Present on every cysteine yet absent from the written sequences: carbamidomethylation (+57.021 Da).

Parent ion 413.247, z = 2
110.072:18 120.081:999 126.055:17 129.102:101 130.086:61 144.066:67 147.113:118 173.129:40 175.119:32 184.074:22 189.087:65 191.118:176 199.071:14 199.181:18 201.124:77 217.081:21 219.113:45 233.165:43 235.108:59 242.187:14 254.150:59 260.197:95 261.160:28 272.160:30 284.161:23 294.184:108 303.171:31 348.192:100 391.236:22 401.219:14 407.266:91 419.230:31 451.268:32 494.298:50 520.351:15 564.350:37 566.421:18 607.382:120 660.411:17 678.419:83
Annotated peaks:
120.081  Imm-F
129.102  y(1)-H2O
130.086  y(1)-NH3
147.113  y(1)
173.129  internal SL-CO
191.118  a(2)
201.124  internal SL
219.113  b(2)
233.165  internal LF-CO
242.187  y(2)-H2O
254.150  internal ASL-H2O
260.197  y(2)
261.160  internal LF
272.160  internal ASL
348.192  internal SLF
391.236  a(4)
401.219  b(4)-H2O
407.266  y(3)
419.230  b(4)
520.351  y(4)
607.382  y(5)
660.411  y(6)-H2O
678.419  y(6)
Top candidate: FASLFLK (confidence 99%)
Mods: none | Formula: C42H64N8O9 | Matched intensity: 79% | Bond coverage: 6 of 6 | Neutral mass: 824.479 Da | Stretches of unproven order: none

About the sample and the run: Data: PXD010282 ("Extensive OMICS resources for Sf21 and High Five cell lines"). The study's record names Spodoptera frugiperda and Trichoplusia ni. Conditions of this sample: strain: Sf21; material: cells; extract: tryptic peptides, high pH reversed-phase prefractionated; method: MaxQuant Andromeda peak list, HCD FTMS. Peptides were produced with trypsin as the protease. Where isotope peaks gave a fragment's charge, it was converted to its singly charged m/z.